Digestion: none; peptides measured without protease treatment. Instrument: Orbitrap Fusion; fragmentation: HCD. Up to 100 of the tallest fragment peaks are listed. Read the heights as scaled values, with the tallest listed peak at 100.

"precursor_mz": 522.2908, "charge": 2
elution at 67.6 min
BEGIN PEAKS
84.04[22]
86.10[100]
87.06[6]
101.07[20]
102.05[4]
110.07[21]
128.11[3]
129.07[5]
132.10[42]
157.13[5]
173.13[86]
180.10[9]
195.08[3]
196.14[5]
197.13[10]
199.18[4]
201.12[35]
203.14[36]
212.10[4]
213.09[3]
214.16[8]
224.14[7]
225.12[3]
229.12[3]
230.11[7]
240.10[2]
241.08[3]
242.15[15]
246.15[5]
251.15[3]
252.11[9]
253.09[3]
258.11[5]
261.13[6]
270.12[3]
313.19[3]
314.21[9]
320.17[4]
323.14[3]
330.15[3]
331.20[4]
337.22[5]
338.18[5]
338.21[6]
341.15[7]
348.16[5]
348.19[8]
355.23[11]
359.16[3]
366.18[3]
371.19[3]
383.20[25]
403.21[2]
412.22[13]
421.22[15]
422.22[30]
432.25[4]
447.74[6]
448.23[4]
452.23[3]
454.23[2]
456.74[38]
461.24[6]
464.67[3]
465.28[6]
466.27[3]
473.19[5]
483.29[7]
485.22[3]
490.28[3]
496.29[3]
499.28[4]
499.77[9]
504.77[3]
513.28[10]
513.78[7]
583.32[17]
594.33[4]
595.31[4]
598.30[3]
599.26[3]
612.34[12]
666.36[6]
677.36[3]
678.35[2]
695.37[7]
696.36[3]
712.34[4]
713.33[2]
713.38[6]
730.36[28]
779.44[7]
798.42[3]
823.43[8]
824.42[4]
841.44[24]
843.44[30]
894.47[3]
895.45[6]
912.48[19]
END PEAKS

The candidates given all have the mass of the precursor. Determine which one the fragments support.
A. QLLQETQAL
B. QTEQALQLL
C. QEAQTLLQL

A: QLLQETQAL. Ion matches (b and y): 11 for A, 4 for B and 3 for C.

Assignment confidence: 99%
Matched peaks:
* 84.04 = Imm-E-H2O
* 86.10 = Imm-L/I
* 101.07 = a1
* 102.05 = Imm-E
* 132.10 = y1
* 203.14 = y2
* 214.16 = a2
* 224.14 = b2-H2O
* 225.12 = b2-NH3
* 242.15 = b2
* 313.19 = y3-H2O
* 331.20 = y3
* 337.22 = b3-H2O
* 338.21 = b3-NH3
* 341.15 = int QET-H2O
* 355.23 = b3
* 359.16 = int QET
* 371.19 = int LQE
* 432.25 = y4
* 465.28 = b4-H2O
* 466.27 = b4-NH3
* 483.29 = b4
* 513.28 = precursor-H2O++
* 513.78 = precursor-NH3++
* 594.33 = b5-H2O
* 595.31 = b5-NH3
* 612.34 = b5
* 695.37 = b6-H2O
* 713.38 = b6
* 823.43 = b7-H2O
* 841.44 = b7
* 894.47 = b8-H2O
* 895.45 = b8-NH3
* 912.48 = b8
Apparently also in the isolation window: SLLM[Oxidation]SIHNI, charge 2, m/z 522.28; its peaks: b2 201.12, y2 246.15, b3 314.21, y3 383.20, b4 461.24, y4 496.29, y5 583.32, y6 730.36, b7 798.42, y7 843.44